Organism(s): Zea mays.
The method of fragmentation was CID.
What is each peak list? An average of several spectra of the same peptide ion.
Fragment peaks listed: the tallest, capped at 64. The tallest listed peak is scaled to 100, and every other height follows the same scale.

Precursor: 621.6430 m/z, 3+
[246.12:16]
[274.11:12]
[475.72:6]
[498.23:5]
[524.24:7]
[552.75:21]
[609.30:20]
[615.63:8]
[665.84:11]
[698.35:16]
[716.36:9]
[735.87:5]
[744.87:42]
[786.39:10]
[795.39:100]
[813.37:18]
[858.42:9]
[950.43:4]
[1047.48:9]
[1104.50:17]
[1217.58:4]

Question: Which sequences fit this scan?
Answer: SWTGTIIGPHN(+0.98)TVHEGR - 0.99

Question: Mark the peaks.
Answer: y(15)++ (795.39); y(14)++ (744.87); y(10)++ (552.75); y(11)++ (609.30); y(7) (813.37); y(10) (1104.50); a(2) (246.12); y(6) (698.35); b(2) (274.11); y(12)++ (665.84); y(15)-H2O++ (786.39); y(13)++ (716.36); y(9) (1047.48); parent-H2O+++ (615.63); y(9)++ (524.24); y(8)++ (475.72); y(14)-H2O++ (735.87); y(4) (498.23); y(8) (950.43); y(11) (1217.58)